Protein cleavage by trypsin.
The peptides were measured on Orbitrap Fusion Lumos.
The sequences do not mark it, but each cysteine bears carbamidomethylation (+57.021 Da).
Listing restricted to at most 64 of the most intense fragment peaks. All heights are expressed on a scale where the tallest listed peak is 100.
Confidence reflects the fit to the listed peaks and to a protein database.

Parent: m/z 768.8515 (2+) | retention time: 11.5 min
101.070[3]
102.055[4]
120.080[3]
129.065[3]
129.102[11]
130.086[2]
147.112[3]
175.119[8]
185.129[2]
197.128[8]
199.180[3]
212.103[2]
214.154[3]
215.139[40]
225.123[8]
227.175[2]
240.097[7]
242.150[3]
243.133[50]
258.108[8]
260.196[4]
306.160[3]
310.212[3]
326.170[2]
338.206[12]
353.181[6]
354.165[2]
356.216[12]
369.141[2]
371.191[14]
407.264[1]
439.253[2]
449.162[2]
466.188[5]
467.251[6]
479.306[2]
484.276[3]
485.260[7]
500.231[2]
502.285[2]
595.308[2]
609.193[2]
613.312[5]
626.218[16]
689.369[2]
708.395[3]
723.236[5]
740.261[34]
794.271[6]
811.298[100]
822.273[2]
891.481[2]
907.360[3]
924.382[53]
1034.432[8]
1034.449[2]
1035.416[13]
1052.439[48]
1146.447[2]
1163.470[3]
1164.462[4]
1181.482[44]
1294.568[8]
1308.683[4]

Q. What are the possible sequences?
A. ELLEQIANCCMR
Confidence: 99%
Next best: n/a

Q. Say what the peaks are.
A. {"imm. Q": 101.07, "a1": 102.06, "y1": 175.12, "int. IA": 185.13, "int. LL-28": 199.18, "int. QI-28": 214.15, "a2": 215.14, "b2-18": 225.12, "int. LL": 227.18, "int. EQ-18": 240.10, "int. QI": 242.15, "b2": 243.13, "int. EQ": 258.11, "y2": 306.16, "b3-18": 338.21, "int. LEQ-18": 353.18, "b3": 356.22, "int. LEQ": 371.19, "y3-17": 449.16, "y3": 466.19, "b4-18": 467.25, "int. LLEQ": 484.28, "b4": 485.26, "b5-18": 595.31, "y4-17": 609.19, "b5": 613.31, "y4": 626.22, "b6-18": 708.40, "y5-17": 723.24, "y5": 740.26, "y6-17": 794.27, "y6": 811.30, "y7-17": 907.36, "y7": 924.38, "y8-17": 1035.42, "y8": 1052.44, "y9-18": 1163.47, "y9-17": 1164.46, "y9": 1181.48, "y10": 1294.57}

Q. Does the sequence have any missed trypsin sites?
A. There are none.